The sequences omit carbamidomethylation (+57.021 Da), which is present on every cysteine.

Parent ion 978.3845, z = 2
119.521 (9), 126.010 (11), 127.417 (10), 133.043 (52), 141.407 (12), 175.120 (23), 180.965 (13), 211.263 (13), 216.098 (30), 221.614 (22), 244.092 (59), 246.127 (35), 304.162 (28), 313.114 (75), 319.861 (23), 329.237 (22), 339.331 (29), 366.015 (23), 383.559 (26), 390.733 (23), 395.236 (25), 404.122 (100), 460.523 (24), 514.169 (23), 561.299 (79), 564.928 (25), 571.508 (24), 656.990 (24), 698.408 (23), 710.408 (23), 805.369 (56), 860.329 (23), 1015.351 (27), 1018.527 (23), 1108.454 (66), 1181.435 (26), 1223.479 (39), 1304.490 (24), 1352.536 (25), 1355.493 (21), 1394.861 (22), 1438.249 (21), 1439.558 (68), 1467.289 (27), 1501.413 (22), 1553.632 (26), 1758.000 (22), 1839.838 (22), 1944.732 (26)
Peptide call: NECISEDMGDEDKEER
Certainty: 0.99
PTMs: only the fixed ones; Formula: C74H118N22O36S2; Share of listed intensity explained: 42%; Observed mass: 1954.754 Da
Annotation: 133.043 (Imm-C(cam)), 175.120 (y1+), 216.098 (a2+), 244.092 (b2+), 304.162 (y2+), 404.122 (b3+), 561.299 (y4+), 805.369 (y6+), 1108.454 (y9+), 1223.479 (y10+), 1352.536 (y11+), 1439.558 (y12+)

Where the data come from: Experimental condition: run type: standard. Fragment ions were generated by HCD. Source: synthetic peptides.